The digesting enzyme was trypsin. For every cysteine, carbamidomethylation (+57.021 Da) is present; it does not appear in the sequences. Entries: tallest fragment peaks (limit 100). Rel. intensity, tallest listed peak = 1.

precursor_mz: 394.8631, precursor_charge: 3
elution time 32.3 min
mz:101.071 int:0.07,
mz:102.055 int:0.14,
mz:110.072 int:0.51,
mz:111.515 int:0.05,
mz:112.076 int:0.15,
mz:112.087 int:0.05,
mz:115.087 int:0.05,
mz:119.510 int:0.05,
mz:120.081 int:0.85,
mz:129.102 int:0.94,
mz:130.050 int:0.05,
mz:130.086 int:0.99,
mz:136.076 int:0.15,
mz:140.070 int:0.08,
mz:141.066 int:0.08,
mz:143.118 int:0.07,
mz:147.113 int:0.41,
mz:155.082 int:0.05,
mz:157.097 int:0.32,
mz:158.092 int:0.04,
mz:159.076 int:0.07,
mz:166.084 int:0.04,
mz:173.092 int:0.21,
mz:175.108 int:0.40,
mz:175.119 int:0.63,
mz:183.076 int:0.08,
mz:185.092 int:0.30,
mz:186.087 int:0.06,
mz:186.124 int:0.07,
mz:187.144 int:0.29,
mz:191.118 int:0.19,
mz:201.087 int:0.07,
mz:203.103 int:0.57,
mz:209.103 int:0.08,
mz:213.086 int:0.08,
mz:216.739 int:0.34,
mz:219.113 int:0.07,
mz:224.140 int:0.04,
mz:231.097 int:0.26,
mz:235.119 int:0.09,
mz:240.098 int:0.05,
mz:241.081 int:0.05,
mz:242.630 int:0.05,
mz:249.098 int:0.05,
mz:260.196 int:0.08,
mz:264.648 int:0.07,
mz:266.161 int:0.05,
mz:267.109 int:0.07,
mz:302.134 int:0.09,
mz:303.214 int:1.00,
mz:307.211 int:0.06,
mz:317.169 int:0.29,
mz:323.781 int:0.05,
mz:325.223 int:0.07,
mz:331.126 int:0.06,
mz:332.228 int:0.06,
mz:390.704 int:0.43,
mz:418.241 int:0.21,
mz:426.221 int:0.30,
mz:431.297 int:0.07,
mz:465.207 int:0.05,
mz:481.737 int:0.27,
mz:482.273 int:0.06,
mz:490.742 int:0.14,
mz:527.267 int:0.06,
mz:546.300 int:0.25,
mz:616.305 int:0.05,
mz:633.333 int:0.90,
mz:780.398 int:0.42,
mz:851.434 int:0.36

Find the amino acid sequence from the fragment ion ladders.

The precursor is at m/z 394.8631, its charge is 3+, and its neutral mass is 1181.567 Da.

Start at 19.018 (water plus a proton) and follow the y series from the C-terminus:
y1 175.119: +156.101 = R
y2 303.214: +128.095 = K
y3 418.241: +115.027 = D
y4 546.300: +128.059 = Q
y5 633.333: +87.033 = S
y6 780.398: +147.065 = F
y7 851.434: +71.036 = A
Subtracting the last y ion from MH+: 331.14 = a gap, left open

Partial sequence: [331.14]AFSQDKR.

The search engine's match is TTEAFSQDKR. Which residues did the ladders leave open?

331.14 Da is TTE, whose residues add up to 331.138.
Total: 1181.568 Da calculated, 1181.567 Da from the precursor.

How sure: very high
Fragment ions: 303.214 (y2+), 633.333 (y5+), 120.081 (immonium F), 175.119 (y1+), 203.103 (b2+), 390.704 (y6++), 780.398 (y6+), 175.108 (a2+), 851.434 (y7+), 185.092 (b2-H2O+), 426.221 (y7++), 317.169 (y5++), 481.737 (y8-H2O++), 231.097 (int TE), 546.300 (y4+), 418.241 (y3+), 173.092 (int EA-CO), 191.118 (int AF-CO), 490.742 (y8++), 102.055 (immonium E), 302.134 (int TEA), 213.086 (int TE-H2O), 183.076 (int EA-H2O), 201.087 (int EA), 101.071 (immonium Q), 264.648 (y4-H2O++), 219.113 (int AF), 331.126 (int SQD), 616.305 (y5-NH3+), 112.087 (immonium R-NH3), 158.092 (y1-NH3+)